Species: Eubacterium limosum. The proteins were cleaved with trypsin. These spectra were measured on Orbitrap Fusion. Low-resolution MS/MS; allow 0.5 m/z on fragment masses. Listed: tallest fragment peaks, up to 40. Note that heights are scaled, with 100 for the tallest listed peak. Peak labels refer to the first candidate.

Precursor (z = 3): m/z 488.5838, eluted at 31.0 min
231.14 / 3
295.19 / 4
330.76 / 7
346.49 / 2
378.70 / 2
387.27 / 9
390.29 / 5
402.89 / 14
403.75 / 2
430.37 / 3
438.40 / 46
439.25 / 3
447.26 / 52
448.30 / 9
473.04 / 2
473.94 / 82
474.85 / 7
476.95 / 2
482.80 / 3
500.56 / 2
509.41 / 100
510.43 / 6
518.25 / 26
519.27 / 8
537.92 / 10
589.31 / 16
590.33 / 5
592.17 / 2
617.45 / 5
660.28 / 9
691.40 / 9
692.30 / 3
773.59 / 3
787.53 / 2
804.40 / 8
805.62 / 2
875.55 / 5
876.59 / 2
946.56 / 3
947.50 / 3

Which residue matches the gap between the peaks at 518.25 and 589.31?
The residue mass of alanine (A) is 71.04, which matches the gap of 71.06.

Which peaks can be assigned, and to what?
b(2)+	231.14
y(6)++	295.19
y(7)++	330.76
y(8)++	387.27
y(3)+	390.29
b(7)++	402.89
b(8)++	438.40
y(4)+	447.26
y(4)+ 13C	448.30
b(9)++	473.94
b(10)++	509.41
y(5)+	518.25
y(5)+ 13C	519.27
b(11)++	537.92
y(6)+	589.31
y(6)+ 13C	590.33
b(5)+	592.17
y(12)++	617.45
y(7)+	660.28
b(6)+	691.40
b(6)+ 13C	692.30
y(8)+	773.59
b(7)+	804.40
b(8)+	875.55
b(8)+ 13C	876.59
b(9)+	946.56

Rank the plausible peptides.
TEFDVVLAAAGDQK
Posterior probability: 99%
Alternatives: none in contention